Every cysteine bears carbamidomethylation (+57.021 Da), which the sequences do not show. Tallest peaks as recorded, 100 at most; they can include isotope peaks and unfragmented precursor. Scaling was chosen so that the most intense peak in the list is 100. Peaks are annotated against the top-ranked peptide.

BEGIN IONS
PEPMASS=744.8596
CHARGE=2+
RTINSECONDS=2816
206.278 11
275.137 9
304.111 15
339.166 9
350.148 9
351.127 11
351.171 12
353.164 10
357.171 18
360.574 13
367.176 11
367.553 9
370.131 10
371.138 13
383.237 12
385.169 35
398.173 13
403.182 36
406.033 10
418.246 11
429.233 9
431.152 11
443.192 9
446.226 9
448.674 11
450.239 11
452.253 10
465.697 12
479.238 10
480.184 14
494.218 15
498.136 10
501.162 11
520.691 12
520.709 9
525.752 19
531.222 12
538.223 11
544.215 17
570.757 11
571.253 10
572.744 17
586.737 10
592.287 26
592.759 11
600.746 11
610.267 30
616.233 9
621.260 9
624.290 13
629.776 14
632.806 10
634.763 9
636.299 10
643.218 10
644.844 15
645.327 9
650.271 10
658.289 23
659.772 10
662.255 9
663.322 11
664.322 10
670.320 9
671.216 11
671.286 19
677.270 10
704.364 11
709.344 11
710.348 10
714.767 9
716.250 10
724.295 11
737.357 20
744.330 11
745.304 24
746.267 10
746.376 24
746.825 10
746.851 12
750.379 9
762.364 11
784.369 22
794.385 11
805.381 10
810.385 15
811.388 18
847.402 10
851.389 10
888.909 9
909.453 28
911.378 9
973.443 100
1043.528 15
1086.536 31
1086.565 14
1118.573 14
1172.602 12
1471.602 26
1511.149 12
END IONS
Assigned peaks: 973.443 y8+, 403.182 b4+, 385.169 b4-H2O+, 1086.536 y9+, 610.267 y5+, 909.453 y8-CH4SO+, 304.111 b3+, 810.385 y7+, 351.171 y3+, 450.239 y4+, 709.344 y6+, 762.364 b7-H2O+, 710.348 y6+ 13C
Candidate peptides:
* ESSVIYTVCVGM[+15.9949]K, probability 99%
PTMs: oxidation on M12 | Elemental formula: C63H105N15O22S2 | Monoisotopic mass: 1487.7000 Da | Error: +3.1 ppm | Cleavages seen: 8 of 12 | Precursor neutral mass: 1487.705 Da

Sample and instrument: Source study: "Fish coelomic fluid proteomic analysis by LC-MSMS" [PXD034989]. Peptides were produced with trypsin as the protease. Measured on timsTOF Pro.